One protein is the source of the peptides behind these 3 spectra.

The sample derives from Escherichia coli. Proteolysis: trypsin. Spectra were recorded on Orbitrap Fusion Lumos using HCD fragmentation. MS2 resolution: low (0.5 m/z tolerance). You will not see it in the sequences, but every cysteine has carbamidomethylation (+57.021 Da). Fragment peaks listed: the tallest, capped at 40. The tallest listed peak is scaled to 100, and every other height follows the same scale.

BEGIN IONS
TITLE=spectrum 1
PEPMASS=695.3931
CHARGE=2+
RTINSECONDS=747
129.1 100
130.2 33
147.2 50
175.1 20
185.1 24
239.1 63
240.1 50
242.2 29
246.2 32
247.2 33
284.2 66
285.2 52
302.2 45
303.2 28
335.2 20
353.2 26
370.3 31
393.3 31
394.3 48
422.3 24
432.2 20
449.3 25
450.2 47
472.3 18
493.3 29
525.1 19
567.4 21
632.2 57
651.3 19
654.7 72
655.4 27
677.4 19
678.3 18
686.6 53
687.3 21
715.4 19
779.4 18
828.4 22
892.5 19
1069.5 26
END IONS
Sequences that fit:
1. QKLQLKDEM(+15.99)LK | near certain, 99%
Fragment matches: 129.1 (y1-H2O), 147.2 (y1), 239.1 (b2-H2O), 242.2 (y2-H2O), 353.2 (b3-NH3), 370.3 (b3), 567.4 (y9++), 651.3 (y5), 686.6 (parent-H2O++), 779.4 (y6), 892.5 (y7)

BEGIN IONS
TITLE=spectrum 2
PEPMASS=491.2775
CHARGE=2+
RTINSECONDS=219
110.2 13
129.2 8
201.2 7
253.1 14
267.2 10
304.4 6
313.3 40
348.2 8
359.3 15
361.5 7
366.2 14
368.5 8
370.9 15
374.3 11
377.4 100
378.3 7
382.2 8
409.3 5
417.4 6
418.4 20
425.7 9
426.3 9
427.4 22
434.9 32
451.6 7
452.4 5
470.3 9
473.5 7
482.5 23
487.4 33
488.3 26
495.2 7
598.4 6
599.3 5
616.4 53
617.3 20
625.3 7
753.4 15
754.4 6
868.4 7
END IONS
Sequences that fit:
1. LDHEIARK | near certain, 99%
Fragment matches: 110.2 (immonium H), 129.2 (y1-H2O), 201.2 (a2), 348.2 (b3-H2O), 366.2 (b3), 374.3 (y3), 377.4 (y6++), 418.4 (b7++), 425.7 (y7-H2O++), 434.9 (y7++), 470.3 (y4-NH3), 482.5 (parent-H2O++), 487.4 (y4), 495.2 (b4), 598.4 (y5-H2O), 616.4 (y5), 617.3 (y5 isotope), 753.4 (y6), 754.4 (y6 isotope), 868.4 (y7)

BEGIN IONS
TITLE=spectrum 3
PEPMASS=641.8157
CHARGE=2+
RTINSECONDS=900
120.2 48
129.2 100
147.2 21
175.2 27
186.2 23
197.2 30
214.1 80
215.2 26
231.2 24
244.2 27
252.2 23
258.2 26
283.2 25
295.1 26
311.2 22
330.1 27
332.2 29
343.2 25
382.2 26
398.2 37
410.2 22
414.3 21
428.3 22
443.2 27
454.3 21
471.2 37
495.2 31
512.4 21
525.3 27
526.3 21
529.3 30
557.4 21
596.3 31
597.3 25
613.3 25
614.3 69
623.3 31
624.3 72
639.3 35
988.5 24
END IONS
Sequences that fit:
1. FM(+15.99)SLFDKHNK | near certain, 99%
Fragment matches: 129.2 (y1-H2O), 147.2 (y1), 244.2 (y2-NH3), 295.1 (b2), 382.2 (b3), 398.2 (y3), 495.2 (b4), 624.3 (b5-H2O or y5-NH3), 988.5 (y8)

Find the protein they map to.
Uncharacterized protein YdcH (ydcH, P0ACW6).

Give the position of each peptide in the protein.
FMSLFDKHNK (19-28), LDHEIARK (29-36), QKLQLKDEMLK (54-64).

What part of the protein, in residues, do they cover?
Residues covered: 29; residues in the protein: 74; coverage: 39%.